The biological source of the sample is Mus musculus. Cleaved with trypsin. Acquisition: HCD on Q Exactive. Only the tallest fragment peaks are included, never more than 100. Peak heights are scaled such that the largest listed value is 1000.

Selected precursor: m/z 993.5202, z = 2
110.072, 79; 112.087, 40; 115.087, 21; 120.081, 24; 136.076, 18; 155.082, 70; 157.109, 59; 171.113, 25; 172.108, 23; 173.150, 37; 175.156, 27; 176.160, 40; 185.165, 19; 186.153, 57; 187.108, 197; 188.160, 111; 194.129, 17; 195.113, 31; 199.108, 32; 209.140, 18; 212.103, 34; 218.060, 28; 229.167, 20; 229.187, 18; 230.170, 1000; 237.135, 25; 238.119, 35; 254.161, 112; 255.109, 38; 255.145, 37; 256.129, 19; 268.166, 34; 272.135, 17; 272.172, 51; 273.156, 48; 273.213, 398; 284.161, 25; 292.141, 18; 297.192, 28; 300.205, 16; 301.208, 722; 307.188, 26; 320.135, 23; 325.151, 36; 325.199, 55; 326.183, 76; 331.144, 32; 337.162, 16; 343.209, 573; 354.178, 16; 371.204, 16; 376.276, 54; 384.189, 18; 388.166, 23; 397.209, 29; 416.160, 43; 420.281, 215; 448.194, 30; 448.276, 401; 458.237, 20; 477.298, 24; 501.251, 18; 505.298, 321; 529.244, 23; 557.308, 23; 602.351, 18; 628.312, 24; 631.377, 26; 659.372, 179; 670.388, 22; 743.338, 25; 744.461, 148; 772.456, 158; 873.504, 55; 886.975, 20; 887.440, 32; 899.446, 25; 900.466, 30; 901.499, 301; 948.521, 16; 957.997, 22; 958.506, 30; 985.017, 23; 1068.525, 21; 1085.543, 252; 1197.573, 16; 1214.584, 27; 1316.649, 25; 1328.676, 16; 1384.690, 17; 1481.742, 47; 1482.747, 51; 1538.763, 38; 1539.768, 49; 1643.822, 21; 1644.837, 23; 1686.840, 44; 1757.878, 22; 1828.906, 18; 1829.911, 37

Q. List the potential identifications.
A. (tmt)-AFGPGLEPTGC(cam)IVDRPA
Reliability: 99%
Other candidates: none

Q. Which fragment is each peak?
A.
ion	m/z
imm. R-NH3	112.09
imm. F	120.08
internal GP	155.08
internal GL	171.11
y2	187.11
internal PT	199.11
internal GPG	212.10
internal GC(cam)	218.06
intact tag	230.17
internal PTG-H2O	238.12
internal RP	254.16
internal PTG	256.13
internal PGL	268.17
internal DR	272.14
a1	273.21
b1	301.21
y3-H2O	325.20
y3-NH3	326.18
internal GC(cam)I	331.14
y3	343.21
internal VDR	371.20
internal PGLE	397.21
internal PTGC(cam)	416.16
a2	420.28
b2	448.28
y4	458.24
a3	477.30
b3	505.30
internal PTGC(cam)I	529.24
y5	557.31
b4	602.35
internal PTGC(cam)IV	628.31
a5	631.38
b5	659.37
y6	670.39
a6	744.46
b6	772.46
a7	873.50
y8	887.44
b15++	900.47
b7	901.50
y10-NH3	1068.53
y10	1085.54
y11	1214.58
b11	1316.65
y13	1384.69
y14	1481.74
y14 iso1	1482.75
y15	1538.76
y15 iso1	1539.77
b14	1643.82
b14 iso1	1644.84

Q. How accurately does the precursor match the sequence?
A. Referenced to the computed m/z of 993.5194, the error is +0.8 ppm.

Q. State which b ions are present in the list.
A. b1, b2, b3, b4, b5, b6, b7, b11, b14 and b15.

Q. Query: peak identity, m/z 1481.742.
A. At m/z 1481.742 the ion is y14, which denotes the last 14 residues (PGLEPTGCIVDRPA), charge 1+.